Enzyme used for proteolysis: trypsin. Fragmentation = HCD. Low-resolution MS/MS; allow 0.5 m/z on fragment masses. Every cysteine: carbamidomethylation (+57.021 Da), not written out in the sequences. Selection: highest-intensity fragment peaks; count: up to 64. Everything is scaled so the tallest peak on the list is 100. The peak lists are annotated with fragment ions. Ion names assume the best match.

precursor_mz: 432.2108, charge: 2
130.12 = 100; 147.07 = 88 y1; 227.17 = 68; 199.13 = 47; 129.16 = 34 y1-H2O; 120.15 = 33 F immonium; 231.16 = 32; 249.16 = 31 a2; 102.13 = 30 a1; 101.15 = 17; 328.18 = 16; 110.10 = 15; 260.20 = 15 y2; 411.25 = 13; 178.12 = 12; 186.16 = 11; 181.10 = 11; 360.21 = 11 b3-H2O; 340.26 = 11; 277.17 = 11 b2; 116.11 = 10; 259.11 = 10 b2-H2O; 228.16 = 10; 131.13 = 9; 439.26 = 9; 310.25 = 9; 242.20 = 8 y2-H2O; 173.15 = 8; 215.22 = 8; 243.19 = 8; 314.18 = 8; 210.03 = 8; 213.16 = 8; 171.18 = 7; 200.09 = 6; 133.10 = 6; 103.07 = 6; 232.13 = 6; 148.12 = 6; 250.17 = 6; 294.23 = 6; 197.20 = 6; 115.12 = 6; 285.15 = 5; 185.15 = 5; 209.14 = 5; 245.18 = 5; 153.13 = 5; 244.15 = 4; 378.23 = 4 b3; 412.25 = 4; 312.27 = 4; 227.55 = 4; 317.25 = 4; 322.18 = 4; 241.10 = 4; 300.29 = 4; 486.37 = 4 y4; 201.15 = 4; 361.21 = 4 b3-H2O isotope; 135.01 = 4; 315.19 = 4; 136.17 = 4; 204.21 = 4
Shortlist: {"EFTPELQ": "80%"}